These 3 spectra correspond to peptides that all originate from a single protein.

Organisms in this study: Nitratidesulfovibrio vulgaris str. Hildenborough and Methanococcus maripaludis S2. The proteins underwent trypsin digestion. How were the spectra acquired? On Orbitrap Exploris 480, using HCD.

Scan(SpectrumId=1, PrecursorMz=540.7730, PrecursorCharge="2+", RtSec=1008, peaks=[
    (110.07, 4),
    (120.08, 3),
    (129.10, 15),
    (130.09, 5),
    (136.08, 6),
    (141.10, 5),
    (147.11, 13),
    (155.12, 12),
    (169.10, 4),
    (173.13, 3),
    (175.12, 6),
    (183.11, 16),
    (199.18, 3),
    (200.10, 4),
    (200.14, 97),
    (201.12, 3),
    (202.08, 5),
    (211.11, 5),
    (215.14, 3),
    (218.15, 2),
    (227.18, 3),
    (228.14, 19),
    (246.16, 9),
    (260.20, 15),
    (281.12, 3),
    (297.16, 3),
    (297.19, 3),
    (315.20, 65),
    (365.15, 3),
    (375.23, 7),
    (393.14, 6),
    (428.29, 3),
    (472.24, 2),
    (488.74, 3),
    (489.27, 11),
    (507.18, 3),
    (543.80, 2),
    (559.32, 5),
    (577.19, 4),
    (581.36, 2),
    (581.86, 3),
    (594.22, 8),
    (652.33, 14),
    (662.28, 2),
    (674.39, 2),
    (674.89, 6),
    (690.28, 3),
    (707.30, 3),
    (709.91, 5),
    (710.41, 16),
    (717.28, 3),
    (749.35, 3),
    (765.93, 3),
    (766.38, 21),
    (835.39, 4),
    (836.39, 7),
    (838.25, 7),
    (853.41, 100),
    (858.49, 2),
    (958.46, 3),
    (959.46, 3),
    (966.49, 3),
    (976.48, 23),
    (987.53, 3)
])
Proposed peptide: NLSNYNDLK (almost certain)
Labelled peaks:
y(1): 147.11
y(2): 260.20
y(3): 375.23
y(4): 489.27
y(5): 652.33
y(6): 766.38
y(7): 853.41
y(8): 966.49
b(2): 228.14
y(1)-H2O: 129.10
y(1)-NH3: 130.09
y(4)-NH3: 472.24
y(6)-NH3: 749.35
y(7)-H2O: 835.39
y(7)-NH3: 836.39
b(2)-NH3: 211.11
b(3)-H2O: 297.16
a(2): 200.14
LS-CO internal: 173.13
LS-H2O internal: 183.11
LS internal: 201.12
SN internal: 202.08
SNY internal: 365.15
YND internal: 393.14
NYND internal: 507.18
Y immonium: 136.08

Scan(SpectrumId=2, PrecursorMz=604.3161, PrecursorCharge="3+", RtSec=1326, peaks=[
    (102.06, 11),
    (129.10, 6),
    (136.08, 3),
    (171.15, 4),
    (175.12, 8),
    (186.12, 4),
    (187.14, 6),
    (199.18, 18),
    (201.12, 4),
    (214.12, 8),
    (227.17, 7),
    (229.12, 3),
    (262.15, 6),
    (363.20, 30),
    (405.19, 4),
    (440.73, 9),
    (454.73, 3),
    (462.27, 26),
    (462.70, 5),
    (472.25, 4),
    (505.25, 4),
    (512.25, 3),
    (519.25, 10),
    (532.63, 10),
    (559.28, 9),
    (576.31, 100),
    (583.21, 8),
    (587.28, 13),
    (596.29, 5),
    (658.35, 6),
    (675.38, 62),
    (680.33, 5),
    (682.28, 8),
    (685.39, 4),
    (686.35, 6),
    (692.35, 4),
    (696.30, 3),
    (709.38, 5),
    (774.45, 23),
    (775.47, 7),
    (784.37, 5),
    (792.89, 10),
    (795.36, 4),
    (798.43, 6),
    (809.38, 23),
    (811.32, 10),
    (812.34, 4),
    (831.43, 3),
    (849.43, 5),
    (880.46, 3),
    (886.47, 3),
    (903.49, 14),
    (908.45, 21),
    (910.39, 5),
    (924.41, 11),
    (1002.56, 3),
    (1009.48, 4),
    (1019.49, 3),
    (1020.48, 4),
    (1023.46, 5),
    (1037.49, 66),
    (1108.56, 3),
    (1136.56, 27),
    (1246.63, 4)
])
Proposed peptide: LLSNHDEVEVVNVTSR (almost certain)
Labelled peaks:
y(1): 175.12
y(2): 262.15
y(3): 363.20
y(4): 462.27
y(5): 576.31
y(6): 675.38
y(7): 774.45
y(8): 903.49
y(9): 1002.56
y(11): 1246.63
y(12)(2+): 692.35
y(14)(2+): 792.89
y(15)(2+): 849.43
b(2): 227.17
b(6): 680.33
b(7): 809.38
b(7)(2+): 405.19
b(8): 908.45
b(8)(2+): 454.73
b(9): 1037.49
b(9)(2+): 519.25
b(10): 1136.56
y(5)-NH3: 559.28
y(6)-NH3: 658.35
y(8)-NH3: 886.47
y(14)-NH3(2+): 784.37
b(9)-H2O: 1019.49
a(2): 199.18
a(10): 1108.56
VN-CO internal: 186.12
LS internal: 201.12
VN internal: 214.12
EV internal: 229.12
E immonium: 102.06

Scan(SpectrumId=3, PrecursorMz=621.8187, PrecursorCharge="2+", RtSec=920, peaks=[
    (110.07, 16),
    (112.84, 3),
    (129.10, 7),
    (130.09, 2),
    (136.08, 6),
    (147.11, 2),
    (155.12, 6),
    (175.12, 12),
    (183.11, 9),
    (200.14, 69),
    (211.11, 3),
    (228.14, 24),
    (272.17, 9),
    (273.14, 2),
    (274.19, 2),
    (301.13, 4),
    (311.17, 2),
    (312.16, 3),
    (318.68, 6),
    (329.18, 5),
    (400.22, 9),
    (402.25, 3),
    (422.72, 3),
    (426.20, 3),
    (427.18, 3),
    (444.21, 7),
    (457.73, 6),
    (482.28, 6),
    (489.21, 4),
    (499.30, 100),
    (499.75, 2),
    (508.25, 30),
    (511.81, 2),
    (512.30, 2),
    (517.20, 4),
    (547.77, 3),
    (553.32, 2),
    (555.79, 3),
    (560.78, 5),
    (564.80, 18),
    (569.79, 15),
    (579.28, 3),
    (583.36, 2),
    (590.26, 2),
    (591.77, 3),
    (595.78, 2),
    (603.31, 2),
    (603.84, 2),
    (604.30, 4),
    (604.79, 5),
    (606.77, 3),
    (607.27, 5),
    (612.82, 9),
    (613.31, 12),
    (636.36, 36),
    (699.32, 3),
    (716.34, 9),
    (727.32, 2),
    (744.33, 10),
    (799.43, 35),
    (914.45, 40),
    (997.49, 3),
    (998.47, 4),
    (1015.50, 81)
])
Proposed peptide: NLTDYHPQVR (almost certain)
Labelled peaks:
y(1): 175.12
y(2): 274.19
y(3): 402.25
y(4): 499.30
y(5): 636.36
y(5)(2+): 318.68
y(6): 799.43
y(6)(2+): 400.22
y(7): 914.45
y(7)(2+): 457.73
y(8): 1015.50
y(8)(2+): 508.25
y(9)(2+): 564.80
b(2): 228.14
b(3): 329.18
b(4): 444.21
b(5): 607.27
b(6): 744.33
y(4)-NH3: 482.28
y(8)-H2O: 997.49
y(8)-NH3: 998.47
y(9)-H2O(2+): 555.79
b(2)-NH3: 211.11
b(3)-H2O: 311.17
b(3)-NH3: 312.16
b(4)-H2O: 426.20
b(4)-NH3: 427.18
a(2): 200.14
a(5): 579.28
a(6): 716.34
precursor-NH3(2+): 613.31
YH-CO internal: 273.14
YH internal: 301.13
TDYH internal: 517.20
H immonium: 110.07
Y immonium: 136.08

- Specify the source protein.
  N-acetyl-gamma-glutamyl-phosphate reductase (argC, Q6M102, Methanococcus maripaludis).

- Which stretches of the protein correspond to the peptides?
  LLSNHDEVEVVNVTSR (20-35), NLTDYHPQVR (41-50), NLSNYNDLK (51-59).

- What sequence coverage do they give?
  Sequence coverage: 35/343 residues, 10%.